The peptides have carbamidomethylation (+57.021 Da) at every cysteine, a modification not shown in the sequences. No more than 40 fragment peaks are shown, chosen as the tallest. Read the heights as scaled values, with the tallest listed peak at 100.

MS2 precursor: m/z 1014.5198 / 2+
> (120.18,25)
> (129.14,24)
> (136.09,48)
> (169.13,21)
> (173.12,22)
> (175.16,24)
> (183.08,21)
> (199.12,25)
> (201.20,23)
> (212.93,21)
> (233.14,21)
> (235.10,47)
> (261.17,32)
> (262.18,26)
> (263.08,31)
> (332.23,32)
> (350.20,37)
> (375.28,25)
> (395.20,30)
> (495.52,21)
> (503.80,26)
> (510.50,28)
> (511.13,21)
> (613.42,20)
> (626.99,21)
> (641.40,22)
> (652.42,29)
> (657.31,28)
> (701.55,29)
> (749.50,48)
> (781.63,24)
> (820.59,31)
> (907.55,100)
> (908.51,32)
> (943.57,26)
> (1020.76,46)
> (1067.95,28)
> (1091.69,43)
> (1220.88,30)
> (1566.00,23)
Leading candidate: YVSITDEEAISAFQVLSR
Match confidence: firm
Modifications: none
Elemental formula: C90H142N22O31
Calculated monoisotopic mass: 2027.0211 Da
Error: +1.9 ppm
Explained intensity: 51%
Backbone bonds with an ion: 12 of 17
Source protein: Tryptophan synthase beta chain (trpB, Q44685)
Residues: 322-339
Measured neutral mass: 2027.025 Da
Residues the ladder does not order: Y1-V2, T5-E7, F13-V15
Identified fragments:
175.16 → y1
262.18 → y2
375.28 → y3
749.50 → y6
820.59 → y7
907.55 → y8
1020.76 → y9
511.13 → y9++
1091.69 → y10
1220.88 → y11
1566.00 → y14
263.08 → b2
350.20 → b3
332.23 → b3-H2O
235.10 → a2
120.18 → F immonium
908.51 → y8 iso1

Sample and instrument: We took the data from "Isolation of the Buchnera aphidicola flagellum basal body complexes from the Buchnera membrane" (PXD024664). The sample originates from Buchnera aphidicola str. APS (Acyrthosiphon pisum). Recorded for this sample: strain: APS (symbiont of Acyrthosiphon pisum); material: Buchnera cells isolated from pea aphids; host: Acyrthosiphon pisum line LSR1, 4th instar. Digestion protease: trypsin. Instrument used: Orbitrap Fusion. Fragment masses are of low resolution, good to about 0.5 m/z.